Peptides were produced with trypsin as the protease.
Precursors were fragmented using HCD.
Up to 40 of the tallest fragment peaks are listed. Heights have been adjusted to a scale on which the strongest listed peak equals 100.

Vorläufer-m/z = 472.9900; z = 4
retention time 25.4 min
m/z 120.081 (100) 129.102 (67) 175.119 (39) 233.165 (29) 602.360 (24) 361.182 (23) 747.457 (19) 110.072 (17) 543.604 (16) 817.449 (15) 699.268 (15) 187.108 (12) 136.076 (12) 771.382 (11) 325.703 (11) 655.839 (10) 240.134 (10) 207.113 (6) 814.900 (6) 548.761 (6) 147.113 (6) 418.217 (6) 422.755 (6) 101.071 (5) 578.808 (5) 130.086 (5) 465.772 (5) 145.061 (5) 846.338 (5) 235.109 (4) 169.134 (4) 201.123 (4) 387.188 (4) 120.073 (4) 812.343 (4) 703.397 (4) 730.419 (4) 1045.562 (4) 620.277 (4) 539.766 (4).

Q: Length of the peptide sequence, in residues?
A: The peptide has 17 residues.

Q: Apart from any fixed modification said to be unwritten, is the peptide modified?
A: Modifications to report: none.

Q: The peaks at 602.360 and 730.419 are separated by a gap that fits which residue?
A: Observed 128.059, residue mass 128.059, matched to glutamine (Q).

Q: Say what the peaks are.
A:
175.119 y1 +R
361.182 y3 +AD
602.360 y5 +KI
730.419 y6 +Q
817.449 y7 +S
465.772 y8^2 +L
1045.562 y9 +D
655.839 y11^2 +HQ
771.382 y14^2 +GSS
814.900 y15^2 +S
543.604 y15^3
233.165 a2
145.061 internal-SG
201.123 internal-LS
207.113 internal-FS-CO
235.109 internal-FS
101.071 imm Q
110.072 imm H
120.081 imm F

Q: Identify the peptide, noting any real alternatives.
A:
* IFSGSSHQDLSQKIADR, strong, 90%